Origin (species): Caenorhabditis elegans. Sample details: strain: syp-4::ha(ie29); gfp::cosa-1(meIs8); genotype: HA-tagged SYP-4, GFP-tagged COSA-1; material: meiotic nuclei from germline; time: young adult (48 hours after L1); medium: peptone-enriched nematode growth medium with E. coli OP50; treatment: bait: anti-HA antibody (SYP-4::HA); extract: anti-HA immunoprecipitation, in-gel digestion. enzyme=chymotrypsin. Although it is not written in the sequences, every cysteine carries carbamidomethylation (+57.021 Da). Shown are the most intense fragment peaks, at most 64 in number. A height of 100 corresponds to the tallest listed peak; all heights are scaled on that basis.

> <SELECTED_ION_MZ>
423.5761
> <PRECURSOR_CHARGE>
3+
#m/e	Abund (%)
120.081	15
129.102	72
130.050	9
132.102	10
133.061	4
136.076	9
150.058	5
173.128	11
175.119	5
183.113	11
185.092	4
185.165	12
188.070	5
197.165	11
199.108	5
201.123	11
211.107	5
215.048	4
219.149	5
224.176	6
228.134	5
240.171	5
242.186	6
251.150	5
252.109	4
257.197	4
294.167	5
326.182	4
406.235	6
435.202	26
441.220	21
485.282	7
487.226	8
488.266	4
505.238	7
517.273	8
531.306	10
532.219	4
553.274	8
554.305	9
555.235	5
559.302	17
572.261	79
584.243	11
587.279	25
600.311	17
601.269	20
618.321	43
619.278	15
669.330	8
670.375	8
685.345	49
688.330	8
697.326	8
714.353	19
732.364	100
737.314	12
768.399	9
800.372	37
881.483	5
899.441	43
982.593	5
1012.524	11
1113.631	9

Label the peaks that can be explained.
150.058: y_1+, 435.202: y_3+, 572.261: y_4+, 685.345: y_5+, 800.372: y_6+, 899.441: y_7+, 1012.524: y_8+, 257.197: b_2+, 129.102: b_2++, 555.235: y_4-NH3+, 441.220: y_7-H2O++, 240.171: b_2-NH3+

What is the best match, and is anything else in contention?
KKIVDLHREM, 99%

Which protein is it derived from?
Moesin/ezrin/radixin homolog 1 (frm-1, G5EEG8), residues 185 to 194.